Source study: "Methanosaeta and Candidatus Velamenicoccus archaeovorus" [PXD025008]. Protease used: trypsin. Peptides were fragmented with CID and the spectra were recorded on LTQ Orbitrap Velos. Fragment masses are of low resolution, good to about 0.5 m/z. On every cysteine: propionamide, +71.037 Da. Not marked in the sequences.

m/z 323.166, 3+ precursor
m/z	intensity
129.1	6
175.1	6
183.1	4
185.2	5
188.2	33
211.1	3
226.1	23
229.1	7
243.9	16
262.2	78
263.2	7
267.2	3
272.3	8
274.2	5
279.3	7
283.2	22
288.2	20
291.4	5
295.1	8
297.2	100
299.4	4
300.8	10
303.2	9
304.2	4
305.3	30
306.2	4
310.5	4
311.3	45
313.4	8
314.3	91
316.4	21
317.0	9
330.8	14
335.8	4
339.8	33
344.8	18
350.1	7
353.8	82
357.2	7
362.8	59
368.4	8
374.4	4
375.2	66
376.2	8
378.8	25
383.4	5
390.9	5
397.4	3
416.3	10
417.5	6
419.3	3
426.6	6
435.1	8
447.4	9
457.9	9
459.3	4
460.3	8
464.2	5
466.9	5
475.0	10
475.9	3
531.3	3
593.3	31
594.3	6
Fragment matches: 175.1 is y(1) +R, 262.2 is y(2) +S, 375.2 is y(3) +L, 188.2 is y(3)^2, 362.8 is y(6)^2 +YGE, 464.2 is b(4), 593.3 is b(5) +E, 297.2 is b(5)^2, 353.8 is b(6)^2 +L, 226.1 is b(2)-H2O, 288.2 is b(5)-H2O^2, 344.8 is b(6)-H2O^2, 376.2 is y(3) isotope, 594.3 is b(5) isotope
Peptide: DKYGELSR (99%)
PTMs: none | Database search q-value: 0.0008 | Neutral mass: 966.476 Da | Order not shown by the fragments: D1-K2, Y3-G4